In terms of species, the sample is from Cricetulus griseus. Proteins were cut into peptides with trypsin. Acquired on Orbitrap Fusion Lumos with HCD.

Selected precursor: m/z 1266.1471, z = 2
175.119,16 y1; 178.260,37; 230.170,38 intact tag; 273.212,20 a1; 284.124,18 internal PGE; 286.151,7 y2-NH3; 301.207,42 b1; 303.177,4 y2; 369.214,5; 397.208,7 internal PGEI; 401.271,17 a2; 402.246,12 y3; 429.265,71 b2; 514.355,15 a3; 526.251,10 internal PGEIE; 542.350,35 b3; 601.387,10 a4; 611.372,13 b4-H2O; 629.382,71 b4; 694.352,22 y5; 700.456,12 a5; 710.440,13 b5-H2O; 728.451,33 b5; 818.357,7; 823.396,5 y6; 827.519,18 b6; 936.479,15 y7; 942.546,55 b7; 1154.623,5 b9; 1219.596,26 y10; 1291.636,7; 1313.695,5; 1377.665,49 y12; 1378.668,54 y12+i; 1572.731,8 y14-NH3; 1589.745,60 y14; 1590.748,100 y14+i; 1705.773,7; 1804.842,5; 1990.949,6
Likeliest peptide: [TMT6plex]-AQLSVVDPDSAPGEIEYEVQR, confident, 99%
Modifications: a TMT 6/10/11-plex tag on the N-terminus
Chemical formula: C107[13C]4H176N27[15N]O39
Intensity explained: 92%
Bond coverage: 15 of 20
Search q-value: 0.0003